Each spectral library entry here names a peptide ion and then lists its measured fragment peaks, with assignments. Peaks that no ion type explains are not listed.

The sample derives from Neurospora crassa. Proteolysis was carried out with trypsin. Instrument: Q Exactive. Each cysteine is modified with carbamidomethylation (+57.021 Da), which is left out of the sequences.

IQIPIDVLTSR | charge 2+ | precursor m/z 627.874
mz:101.072 ab:10 "immonium Q", mz:112.087 ab:5 "immonium R-NH3", mz:175.119 ab:29 "y1+", mz:183.150 ab:17 "internal-IP-CO", mz:187.108 ab:29 "internal-DV-CO", mz:211.145 ab:9 "internal-IP", mz:214.156 ab:9 "a2+", mz:215.103 ab:7 "internal-DV",
mz:225.124 ab:20 "b2-NH3+", mz:242.150 ab:100 "b2+", mz:326.173 ab:10 "internal-PID", mz:425.240 ab:8 "internal-PIDV", mz:575.355 ab:22 "y5+", mz:690.382 ab:13 "y6+", mz:803.468 ab:6 "y7+", mz:900.516 ab:68 "y8+",
mz:1013.604 ab:15 "y9+"
Confidence in the match: near certain